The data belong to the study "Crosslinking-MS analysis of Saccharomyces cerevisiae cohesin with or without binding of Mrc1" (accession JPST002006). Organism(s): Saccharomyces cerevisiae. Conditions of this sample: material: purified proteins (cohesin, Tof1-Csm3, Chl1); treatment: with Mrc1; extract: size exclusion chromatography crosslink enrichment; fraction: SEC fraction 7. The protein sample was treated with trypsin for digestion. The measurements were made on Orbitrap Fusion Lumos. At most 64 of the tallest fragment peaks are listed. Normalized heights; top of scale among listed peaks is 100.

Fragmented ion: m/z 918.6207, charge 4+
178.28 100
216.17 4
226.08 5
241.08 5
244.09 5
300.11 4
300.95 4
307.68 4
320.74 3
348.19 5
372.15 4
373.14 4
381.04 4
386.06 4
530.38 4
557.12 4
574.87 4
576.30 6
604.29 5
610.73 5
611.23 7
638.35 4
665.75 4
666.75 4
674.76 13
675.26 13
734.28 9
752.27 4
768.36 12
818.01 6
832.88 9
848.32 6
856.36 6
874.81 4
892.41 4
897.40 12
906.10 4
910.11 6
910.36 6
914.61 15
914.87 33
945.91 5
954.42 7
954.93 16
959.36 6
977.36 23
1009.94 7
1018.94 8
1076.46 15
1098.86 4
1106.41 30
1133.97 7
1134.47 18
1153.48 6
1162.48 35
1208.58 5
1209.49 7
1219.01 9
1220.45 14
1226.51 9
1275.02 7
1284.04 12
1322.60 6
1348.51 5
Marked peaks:
- 1162.48: y20++
- 1106.41: b9
- 977.36: b8
- 1076.46: y18++
- 1220.45: b10
- 675.26: b11++ 13C
- 674.76: b11++
- 897.40: y15++
- 768.36: y13++
- 734.28: b6
- 1226.51: y21++
- 832.88: y14++
- 1018.94: y17++
- 1009.94: y17-H2O++
- 954.42: y16++
- 611.23: b10++ 13C
- 1133.97: y19++
- 1275.02: y22-NH3++
- 848.32: b7
- 959.36: b8-H2O
- 1153.48: y20-H2O++
- 1322.60: y11
- 818.01: y21+++
- 576.30: y5
- 604.29: y10++
- 610.73: b10++
- 348.19: y3
- 244.09: NE internal
- 226.08: NE-H2O internal
- 1348.51: b11
- 945.91: y16-NH3++
- 752.27: b13-NH3++
- 372.15: ENQ internal
- 373.14: NEE internal
- 665.75: b11-H2O++
Likeliest peptide: MSREDDNEENQGDDENEENVDSQRMELDNSK, 99%
Elemental formula: C139H219N45O68S2
Precursor error: +0.9 ppm
Explained intensity: 52%
Protein's organism: Saccharomyces cerevisiae
Order not shown by the fragments: M1-D6, N19-V20, S22-E26, L27-D28, N29-K31